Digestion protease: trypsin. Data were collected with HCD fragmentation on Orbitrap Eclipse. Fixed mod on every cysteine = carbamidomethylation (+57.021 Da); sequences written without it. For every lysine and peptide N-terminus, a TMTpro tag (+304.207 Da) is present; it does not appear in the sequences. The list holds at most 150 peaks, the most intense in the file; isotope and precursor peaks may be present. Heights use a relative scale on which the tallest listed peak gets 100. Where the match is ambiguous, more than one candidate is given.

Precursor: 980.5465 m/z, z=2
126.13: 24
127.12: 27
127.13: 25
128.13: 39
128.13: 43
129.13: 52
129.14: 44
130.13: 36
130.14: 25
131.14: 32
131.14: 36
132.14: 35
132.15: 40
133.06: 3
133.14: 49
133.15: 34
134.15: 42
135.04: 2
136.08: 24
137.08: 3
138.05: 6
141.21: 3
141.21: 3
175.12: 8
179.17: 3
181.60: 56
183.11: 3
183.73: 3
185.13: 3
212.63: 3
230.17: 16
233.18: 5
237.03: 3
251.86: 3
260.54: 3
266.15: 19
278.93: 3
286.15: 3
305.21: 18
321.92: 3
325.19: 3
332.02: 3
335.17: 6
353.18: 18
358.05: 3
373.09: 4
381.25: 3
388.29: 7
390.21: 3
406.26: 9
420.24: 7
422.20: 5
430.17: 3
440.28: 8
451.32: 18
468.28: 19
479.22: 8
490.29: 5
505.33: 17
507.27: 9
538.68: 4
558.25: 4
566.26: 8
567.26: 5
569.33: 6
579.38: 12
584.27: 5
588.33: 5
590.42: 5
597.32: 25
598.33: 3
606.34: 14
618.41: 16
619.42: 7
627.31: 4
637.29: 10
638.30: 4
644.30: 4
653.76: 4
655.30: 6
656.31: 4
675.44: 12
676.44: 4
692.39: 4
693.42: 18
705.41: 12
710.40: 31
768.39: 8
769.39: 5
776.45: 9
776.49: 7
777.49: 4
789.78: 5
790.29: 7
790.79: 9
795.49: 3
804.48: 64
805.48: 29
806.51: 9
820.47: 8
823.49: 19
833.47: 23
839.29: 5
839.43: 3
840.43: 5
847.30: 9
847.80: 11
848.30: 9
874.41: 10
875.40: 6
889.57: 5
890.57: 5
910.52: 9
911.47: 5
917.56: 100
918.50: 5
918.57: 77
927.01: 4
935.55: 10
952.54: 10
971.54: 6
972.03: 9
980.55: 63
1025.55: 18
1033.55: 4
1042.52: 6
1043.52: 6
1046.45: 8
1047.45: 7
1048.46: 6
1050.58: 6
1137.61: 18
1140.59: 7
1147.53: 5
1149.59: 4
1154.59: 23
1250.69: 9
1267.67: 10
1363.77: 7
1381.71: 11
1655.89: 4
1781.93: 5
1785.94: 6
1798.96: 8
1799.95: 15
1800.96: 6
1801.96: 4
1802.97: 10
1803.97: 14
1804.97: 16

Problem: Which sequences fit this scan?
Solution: YELLSDELNQK
Match confidence: 99%
Alternatives: none

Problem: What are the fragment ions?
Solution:
980.55,precursor++
129.13,tag reporter
133.14,tag reporter
129.14,tag reporter
128.13,tag reporter
134.15,tag reporter
132.15,tag reporter
128.13,tag reporter
131.14,tag reporter
130.13,tag reporter
132.14,tag reporter
133.15,tag reporter
131.14,tag reporter
710.40,b3
127.12,tag reporter
127.13,tag reporter
130.14,tag reporter
597.32,b2
126.13,tag reporter
136.08,immonium Y
1154.59,b7
468.28,b1
823.49,b4
451.32,y1
1025.55,b6
693.42,y3
1137.61,y7
305.21,tag ion
579.38,y2
1381.71,b9
1267.67,b8
935.55,y5
910.52,b5
806.51,y4
1250.69,y8
972.03,precursor-NH3++
440.28,a1
1363.77,y9
1050.58,y6
569.33,a2
971.54,precursor-H2O++
692.39,b3-H2O
1033.55,y6-NH3
598.33,b2 M+1
795.49,a4
137.08,immonium Y M+1

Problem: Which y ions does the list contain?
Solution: y1, y2, y3, y4, y5, y6, y7, y8 and y9.

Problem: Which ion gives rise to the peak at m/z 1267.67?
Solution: Assignment for m/z 1267.67: b8, i.e. the first 8 residues (YELLSDEL), charge 1+.

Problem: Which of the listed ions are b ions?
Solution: b1, b2, b3, b4, b5, b6, b7, b8 and b9.